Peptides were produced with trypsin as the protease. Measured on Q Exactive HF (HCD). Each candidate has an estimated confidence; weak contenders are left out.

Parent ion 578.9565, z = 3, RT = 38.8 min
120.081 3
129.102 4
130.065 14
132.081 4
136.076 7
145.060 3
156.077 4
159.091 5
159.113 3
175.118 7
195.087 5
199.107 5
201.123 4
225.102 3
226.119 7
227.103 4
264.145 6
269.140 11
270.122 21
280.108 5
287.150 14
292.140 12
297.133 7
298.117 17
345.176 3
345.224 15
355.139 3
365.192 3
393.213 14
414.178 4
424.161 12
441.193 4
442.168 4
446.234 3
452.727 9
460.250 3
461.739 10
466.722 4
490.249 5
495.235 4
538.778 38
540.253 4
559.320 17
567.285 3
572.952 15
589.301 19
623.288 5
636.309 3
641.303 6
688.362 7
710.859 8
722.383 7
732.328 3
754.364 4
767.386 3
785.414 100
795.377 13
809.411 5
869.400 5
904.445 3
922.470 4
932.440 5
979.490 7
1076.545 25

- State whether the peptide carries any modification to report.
  No modifications to list.

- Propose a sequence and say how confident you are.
  QWGSVTPGHPEVDVAR
Reliability: 99%

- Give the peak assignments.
  145.060 = internal-GS | 159.091 = immonium W | 175.118 = y1 | 195.087 = internal-GH | 199.107 = internal-TP | 201.123 = internal-VT | 227.103 = internal-PE | 287.150 = a2 | 292.140 = internal-PGH | 297.133 = b2-H2O | 298.117 = b2-NH3 | 345.176 = internal-GSVT | 345.224 = y3 | 355.139 = b3-NH3 | 393.213 = y7²⁺ | 441.193 = b4-H2O | 442.168 = b4-NH3 | 452.727 = y8-H2O²⁺ | 460.250 = y4 | 461.739 = y8²⁺ | 466.722 = b9-H2O²⁺ | 490.249 = y9²⁺ | 538.778 = y10²⁺ | 540.253 = b5-H2O | 559.320 = y5 | 572.952 = prec-H2O³⁺ | 589.301 = y11²⁺ | 641.303 = b6-H2O | 688.362 = y6 | 710.859 = y14²⁺ | 785.414 = y7 | 795.377 = b8-H2O | 922.470 = y8 | 932.440 = b9-H2O | 979.490 = y9 | 1076.545 = y10